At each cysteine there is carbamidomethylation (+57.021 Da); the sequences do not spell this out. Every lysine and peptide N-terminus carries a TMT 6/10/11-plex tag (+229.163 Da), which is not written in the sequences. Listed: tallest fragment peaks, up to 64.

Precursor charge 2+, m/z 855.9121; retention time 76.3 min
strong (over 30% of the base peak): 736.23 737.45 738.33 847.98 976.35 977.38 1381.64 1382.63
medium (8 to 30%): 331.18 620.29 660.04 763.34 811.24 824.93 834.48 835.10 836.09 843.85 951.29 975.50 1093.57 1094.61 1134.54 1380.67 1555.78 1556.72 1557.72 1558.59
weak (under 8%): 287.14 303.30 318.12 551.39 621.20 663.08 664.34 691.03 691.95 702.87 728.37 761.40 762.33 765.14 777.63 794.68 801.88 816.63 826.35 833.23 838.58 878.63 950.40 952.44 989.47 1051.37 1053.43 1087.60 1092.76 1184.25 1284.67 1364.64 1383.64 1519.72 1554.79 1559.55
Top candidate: TPTMTVDCQICR (probable, 90%)
Modified residues: only the fixed ones
Molecular formula: C66[13C]4H120N19[15N]O23S3
Precursor mass error: -0.3 ppm
Share of listed intensity explained: 19%
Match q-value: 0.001
Protein match: polynucleotide adenylyltransferase (PAPYR_54, A0ABQ8UXM0)
Organism: Paratrimastix pyriformis
Neutral mass: 1709.810 Da
Order not shown by the fragments: P2-M4, V6-D7, C8-R12
Labelled peaks:
* 303.30 = a1
* 318.12 = y2-NH3
* 331.18 = b1
* 660.04 = b4
* 691.03 = y11^2
* 736.23 = y5
* 761.40 = b5
* 833.23 = y6-H2O
* 950.40 = y7
* 975.50 = b7
* 1051.37 = y8
* 1380.67 = y11
* 1519.72 = b11-NH3

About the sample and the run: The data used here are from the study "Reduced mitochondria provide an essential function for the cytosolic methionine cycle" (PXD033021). Biological source: Paratrimastix pyriformis. Differential centrifugation fractions (9 pellets plus cytosol); SP3 trypsin digestion; TMT10plex labelling; pooled and high-pH reversed-phase fractionated into 8 fractions; nanoLC on 50 cm EASY-Spray column, Orbitrap Fusion SPS-MS3. Sample conditions: material: cells; tmt channels: differential centrifugation subcellular fractions (LOPIT). The sample was digested using trypsin. The instrument in this experiment was Orbitrap Fusion; ions were fragmented by CID. Low-resolution MS/MS; allow 0.5 m/z on fragment masses.